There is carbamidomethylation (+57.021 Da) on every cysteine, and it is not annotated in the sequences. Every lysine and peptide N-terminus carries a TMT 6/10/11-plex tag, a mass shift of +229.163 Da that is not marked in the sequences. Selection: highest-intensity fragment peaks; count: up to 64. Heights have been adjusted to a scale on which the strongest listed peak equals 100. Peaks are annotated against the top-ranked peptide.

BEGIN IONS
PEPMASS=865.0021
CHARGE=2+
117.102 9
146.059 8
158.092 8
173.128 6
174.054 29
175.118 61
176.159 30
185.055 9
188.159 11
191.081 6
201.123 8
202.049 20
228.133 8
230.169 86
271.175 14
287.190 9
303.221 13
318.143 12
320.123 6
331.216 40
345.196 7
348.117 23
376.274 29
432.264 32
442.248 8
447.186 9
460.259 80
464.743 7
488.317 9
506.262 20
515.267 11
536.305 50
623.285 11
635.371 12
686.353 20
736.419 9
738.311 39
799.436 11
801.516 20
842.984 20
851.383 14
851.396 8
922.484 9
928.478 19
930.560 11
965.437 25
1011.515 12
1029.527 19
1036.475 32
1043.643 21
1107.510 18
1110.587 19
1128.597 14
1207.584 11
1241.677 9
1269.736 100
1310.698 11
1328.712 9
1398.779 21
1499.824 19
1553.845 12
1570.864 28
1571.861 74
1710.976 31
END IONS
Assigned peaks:
- 175.118: y1 +R
- 488.317: y4 +SII
- 801.516: y7 +TVL
- 930.560: y8 +E
- 1043.643: y9 +L
- 1269.736: y11 +PE
- 635.371: y11^2
- 1398.779: y12 +E
- 331.216: b1 +T
- 460.259: b2 +E
- 686.353: b4 +PE
- 799.436: b5 +L
- 928.478: b6 +E
- 1029.527: b7 +T
- 1128.597: b8 +V
- 1241.677: b9 +L
- 1328.712: b10 +S
- 158.092: y1-17
- 271.175: y2-17
- 442.248: b2-18
- 1011.515: b7-18
- 1110.587: b8-18
- 1310.698: b10-18
- 303.221: a1
- 432.264: a2
- 173.128: int TV-28
- 201.123: int TV
- 230.169: whole tag
Top hit: TEPELETVLSIIR
Certainty: firm, 99%
Other candidates: -
PTMs: only the fixed ones
Theoretical neutral mass: 1727.9872 Da
Matched intensity: 51%
Cleavages seen: 10 of 12
Observed mass: 1727.990 Da

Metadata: This sample is of Nematostella vectensis origin. Sample conditions: material: decellularized mesoglea (extracellular matrix). Protein cleavage by trypsin. Data were collected on Q Exactive.